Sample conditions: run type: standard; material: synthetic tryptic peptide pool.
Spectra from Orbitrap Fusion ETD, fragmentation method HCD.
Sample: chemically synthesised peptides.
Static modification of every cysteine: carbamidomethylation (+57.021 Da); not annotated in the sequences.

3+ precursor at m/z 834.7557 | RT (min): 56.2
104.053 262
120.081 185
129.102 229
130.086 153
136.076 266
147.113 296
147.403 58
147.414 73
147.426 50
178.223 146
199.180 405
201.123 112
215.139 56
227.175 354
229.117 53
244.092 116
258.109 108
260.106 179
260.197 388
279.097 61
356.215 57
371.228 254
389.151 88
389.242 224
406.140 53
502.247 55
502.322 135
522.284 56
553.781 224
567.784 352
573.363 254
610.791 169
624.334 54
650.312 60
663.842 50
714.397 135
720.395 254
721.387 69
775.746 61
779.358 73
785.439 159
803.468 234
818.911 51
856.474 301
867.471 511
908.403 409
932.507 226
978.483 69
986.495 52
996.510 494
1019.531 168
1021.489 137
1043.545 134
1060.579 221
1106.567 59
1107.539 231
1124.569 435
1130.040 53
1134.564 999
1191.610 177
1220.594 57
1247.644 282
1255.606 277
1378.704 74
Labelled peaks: b(10) at 1134.56; y(7) at 867.47; y(8) at 996.51; y(9) at 1124.57; a(2) at 199.18; y(2) at 260.20; b(2) at 227.18; b(10)^2 at 567.78; b(8) at 856.47; y(1) at 147.11; b(11) at 1247.64; y(10) at 1255.61; imm. Y at 136.08; imm. M at 104.05; y(3)-H2O at 371.23; y(6) at 720.40; y(5) at 573.36; y(7)-CH4SO at 803.47; y(9)-NH3 at 1107.54; y(1)-H2O at 129.10; y(8)-CH4SO at 932.51; y(3) at 389.24; y(9)-H2O^2 at 553.78; y(9)-CH4SO at 1060.58; imm. F at 120.08; MQ internal at 260.11; y(10)-CH4SO at 1191.61; b(9) at 1019.53; b(7) at 785.44; y(1)-NH3 at 130.09; b(6) at 714.40; y(4) at 502.32; DI-CO internal at 201.12; QE internal at 258.11; MQE internal at 389.15; b(12) at 1378.70; y(6)+i at 721.39; y(8)-H2O at 978.48; YD internal at 279.10; y(9)-H2O at 1106.57; b(3) at 356.22; b(11)^2 at 624.33; y(19)-NH3^2 at 1130.04; DI internal at 229.12
Possible sequences: {"ILEEKTAAYDIMQEFM[Oxidation]ALELK": "99%"}
Molecular formula: C112H180N24O36S2
Error: +0.8 ppm
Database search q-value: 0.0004
Neutral mass: 2501.245 Da